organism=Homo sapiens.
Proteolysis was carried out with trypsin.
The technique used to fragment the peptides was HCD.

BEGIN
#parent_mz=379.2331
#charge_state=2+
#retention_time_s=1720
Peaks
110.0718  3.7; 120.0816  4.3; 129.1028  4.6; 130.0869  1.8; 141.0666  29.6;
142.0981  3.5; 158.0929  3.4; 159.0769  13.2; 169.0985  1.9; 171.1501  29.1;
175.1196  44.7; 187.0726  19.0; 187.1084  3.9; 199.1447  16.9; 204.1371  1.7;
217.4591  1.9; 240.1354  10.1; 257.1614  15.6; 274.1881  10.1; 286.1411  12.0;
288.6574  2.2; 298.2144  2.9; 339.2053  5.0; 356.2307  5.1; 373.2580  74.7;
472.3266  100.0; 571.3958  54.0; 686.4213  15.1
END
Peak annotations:
  175.1196 y1 +R
  274.1881 y2 +V
  373.2580 y3 +V
  472.3266 y4 +V
  571.3958 y5 +V
  686.4213 y6 +D
  187.0726 b2 +AD
  286.1411 b3 +V
  158.0929 y1-NH3
  257.1614 y2-NH3
  356.2307 y3-NH3
  159.0769 a2
  171.1501 internal VV-CO
  199.1447 internal VV
  298.2144 internal VVV
Top candidate: ADVVVVR (secure, 99%)
Molecular formula: C33H60N10O10 | Monoisotopic mass: 756.4494 Da | Matched intensity: 85% | Cleavages seen: 6 of 6 | Neutral mass: 756.452 Da